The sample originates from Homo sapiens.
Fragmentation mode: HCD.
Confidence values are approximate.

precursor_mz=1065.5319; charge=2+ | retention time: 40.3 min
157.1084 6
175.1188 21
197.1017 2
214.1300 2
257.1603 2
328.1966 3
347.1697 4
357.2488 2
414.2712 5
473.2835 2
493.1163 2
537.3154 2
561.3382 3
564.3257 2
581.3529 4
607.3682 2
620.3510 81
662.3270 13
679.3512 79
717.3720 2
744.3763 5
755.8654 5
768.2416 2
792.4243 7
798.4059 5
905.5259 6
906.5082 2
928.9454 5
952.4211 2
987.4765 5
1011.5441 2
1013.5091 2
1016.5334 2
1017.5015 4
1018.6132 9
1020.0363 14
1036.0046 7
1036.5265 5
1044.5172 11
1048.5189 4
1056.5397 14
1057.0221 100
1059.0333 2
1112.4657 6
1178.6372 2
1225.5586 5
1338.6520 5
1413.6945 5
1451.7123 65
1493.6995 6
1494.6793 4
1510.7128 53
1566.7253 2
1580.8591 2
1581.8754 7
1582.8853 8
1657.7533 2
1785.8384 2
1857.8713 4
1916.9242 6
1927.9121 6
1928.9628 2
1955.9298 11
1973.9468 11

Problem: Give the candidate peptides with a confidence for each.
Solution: RGPGPVDLLLC[Carbamidomethyl]C[Carbamidomethyl]GDFQAVR (confident, 99%)

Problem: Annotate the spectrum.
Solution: y_1-H2O (157.11); y_1 (175.12); b_2-NH3 (197.10); b_2 (214.13); y_2-NH3 (257.16); y_3-NH3 (328.20); internal-FQA (347.17); y_4 (473.28); internal-C[Carbamidomethyl]C[Carbamidomethyl]GD (493.12); b_6 (564.33); y_5 (620.35); b_7-NH3 (662.33); b_7 (679.35); y_6-H2O (717.37); b_14^2 (755.87); b_8 (792.42); b_9 (905.53); b_17^2 (928.95); y_8 (952.42); y_18^2 (987.48); b_10 (1018.61); precursor-H2O^2 (1056.54); precursor-NH3^2 (1057.02); y_9 (1112.47); b_11 (1178.64); y_10 (1225.56); b_12 (1338.65); y_12 (1451.71); b_14-NH3 (1493.70); b_14 (1510.71); y_13 (1566.73); b_15 (1657.75); b_16 (1785.84); y_17 (1916.92); b_18 (1955.93); y_18 (1973.95)